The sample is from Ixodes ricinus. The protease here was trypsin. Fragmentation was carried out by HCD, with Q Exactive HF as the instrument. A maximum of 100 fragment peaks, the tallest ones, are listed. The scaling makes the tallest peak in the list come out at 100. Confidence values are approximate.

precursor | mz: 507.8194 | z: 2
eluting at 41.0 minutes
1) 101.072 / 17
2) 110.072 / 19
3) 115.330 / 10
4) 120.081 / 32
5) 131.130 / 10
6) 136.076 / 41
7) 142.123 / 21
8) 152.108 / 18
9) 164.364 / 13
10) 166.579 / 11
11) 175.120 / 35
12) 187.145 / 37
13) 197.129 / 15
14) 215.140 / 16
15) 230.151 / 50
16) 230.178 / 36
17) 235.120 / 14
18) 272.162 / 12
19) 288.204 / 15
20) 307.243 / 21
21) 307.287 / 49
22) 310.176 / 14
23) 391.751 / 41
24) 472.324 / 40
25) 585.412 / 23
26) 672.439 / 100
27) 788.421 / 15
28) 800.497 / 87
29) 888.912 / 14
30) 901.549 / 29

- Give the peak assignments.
  175.120 y1 | 288.204 y2 | 472.324 y4 | 585.412 y5 | 672.439 y6 | 800.497 y7 | 901.549 y8 | 215.140 b2 | 391.751 y7-H2O^2 | 197.129 b2-H2O | 187.145 a2 | 272.162 int SLA | 101.072 Imm-Q

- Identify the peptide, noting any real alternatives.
  LTQSLAILR
Chance of being right: 98%

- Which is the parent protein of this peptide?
  glutathione transferase (V5HWH3), residues 87 to 95 (not unique: other genes encoding it, 10).

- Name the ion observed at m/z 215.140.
  m/z 215.140 is labelled b2, which refers to the first 2 residues (LT), charge 1+.